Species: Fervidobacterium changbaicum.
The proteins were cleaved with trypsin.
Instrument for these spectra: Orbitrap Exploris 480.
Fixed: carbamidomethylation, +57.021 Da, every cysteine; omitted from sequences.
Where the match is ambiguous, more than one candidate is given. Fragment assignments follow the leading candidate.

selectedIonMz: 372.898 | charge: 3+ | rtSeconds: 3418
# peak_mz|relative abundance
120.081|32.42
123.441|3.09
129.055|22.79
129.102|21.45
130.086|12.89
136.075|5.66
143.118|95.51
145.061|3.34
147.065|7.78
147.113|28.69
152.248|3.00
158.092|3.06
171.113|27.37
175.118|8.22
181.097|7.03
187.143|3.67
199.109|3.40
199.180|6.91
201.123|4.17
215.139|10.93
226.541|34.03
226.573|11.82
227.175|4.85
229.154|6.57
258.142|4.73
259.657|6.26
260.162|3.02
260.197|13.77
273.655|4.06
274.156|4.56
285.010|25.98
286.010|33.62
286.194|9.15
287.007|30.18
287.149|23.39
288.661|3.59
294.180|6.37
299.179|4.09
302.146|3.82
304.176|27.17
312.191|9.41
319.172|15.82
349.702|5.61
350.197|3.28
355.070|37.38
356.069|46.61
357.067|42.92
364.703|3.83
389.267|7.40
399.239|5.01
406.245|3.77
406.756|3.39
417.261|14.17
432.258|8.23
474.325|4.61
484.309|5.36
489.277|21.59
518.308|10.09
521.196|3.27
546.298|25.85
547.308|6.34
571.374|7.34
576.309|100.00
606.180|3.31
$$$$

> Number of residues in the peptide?
Length: 9 residues.

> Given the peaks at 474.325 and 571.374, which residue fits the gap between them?
gap=97.049; residue=proline (P); residue mass=97.053

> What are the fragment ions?
  147.113 y1
  260.197 y2
  187.143 y3^2
  474.325 y4
  571.374 y5
  286.194 y5^2
  304.176 b2
  417.261 b3
  546.298 b4
  273.655 b4^2
  129.102 y1-18
  130.086 y1-17
  229.154 y4-17^2
  287.149 b2-17
  389.267 a3
  518.308 a4
  294.180 int PTL-18
  312.191 int PTL
  120.081 F immonium

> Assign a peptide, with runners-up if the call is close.
FRLEPTLIK (99%)

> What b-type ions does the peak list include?
b2, b3 and b4.

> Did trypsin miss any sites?
Cleavage did not occur after R2; the total is 1.

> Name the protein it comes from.
Uncharacterized protein (CBS1_01455, A0AAE5XAN9), residues 136 to 144.